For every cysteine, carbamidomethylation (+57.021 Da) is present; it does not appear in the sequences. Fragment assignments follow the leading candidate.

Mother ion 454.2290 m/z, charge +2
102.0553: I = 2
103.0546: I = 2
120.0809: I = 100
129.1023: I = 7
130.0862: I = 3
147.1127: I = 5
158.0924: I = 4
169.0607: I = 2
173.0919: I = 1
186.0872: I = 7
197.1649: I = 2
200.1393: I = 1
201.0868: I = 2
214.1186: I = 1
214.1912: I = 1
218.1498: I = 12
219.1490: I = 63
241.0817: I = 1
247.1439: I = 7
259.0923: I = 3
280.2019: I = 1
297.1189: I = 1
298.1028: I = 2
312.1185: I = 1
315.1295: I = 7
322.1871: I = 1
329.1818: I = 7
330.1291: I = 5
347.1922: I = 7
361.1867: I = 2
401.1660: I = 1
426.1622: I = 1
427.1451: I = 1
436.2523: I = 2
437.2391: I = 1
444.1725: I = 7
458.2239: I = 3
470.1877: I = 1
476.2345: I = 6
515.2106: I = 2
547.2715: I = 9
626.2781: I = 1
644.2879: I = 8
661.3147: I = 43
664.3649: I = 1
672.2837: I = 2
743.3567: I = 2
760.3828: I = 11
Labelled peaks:
m/z 102.06: imm E
m/z 120.08: imm F
m/z 129.10: y1-H2O
m/z 130.09: y1-NH3
m/z 147.11: y1
m/z 158.09: int. NA-CO
m/z 173.09: int. AE-CO
m/z 186.09: int. NA
m/z 200.14: y2-H2O
m/z 201.09: int. AE
m/z 214.12: int. VN
m/z 218.15: y2
m/z 219.15: a2
m/z 241.08: int. EE-H2O
m/z 247.14: b2
m/z 259.09: int. EE
m/z 297.12: int. NAE-H2O
m/z 312.12: int. AEE-H2O
m/z 315.13: int. NAE
m/z 329.18: y3-H2O
m/z 330.13: int. AEE
m/z 347.19: y3
m/z 361.19: b3
m/z 401.17: int. AEEA
m/z 444.17: int. NAEE
m/z 458.22: y4-H2O
m/z 476.23: y4
m/z 547.27: y5
m/z 644.29: y6-NH3
m/z 661.31: y6
m/z 743.36: y7-NH3
m/z 760.38: y7
Putative peptide: FVNAEEAK
Probability correct: 0.99
PTMs: none
Elemental formula: C40H62N10O14
Monoisotopic mass: 906.4447 Da
Precursor mass error: -1.4 ppm
Backbone bonds with an ion: 7 of 7
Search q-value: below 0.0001

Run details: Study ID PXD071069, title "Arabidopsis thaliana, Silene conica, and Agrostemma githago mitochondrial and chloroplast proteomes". The sample: organism: Arabidopsis thaliana; strain: Col-0; material: purified chloroplasts from rosette leaves; time: about 9 weeks after sowing; medium: potting mix, short day (10 h light); extract: PreOmics iST lysis, S-trap tryptic digest. The protein sample was treated with trypsin for digestion. Which instrument and fragmentation? Q Exactive HF and HCD.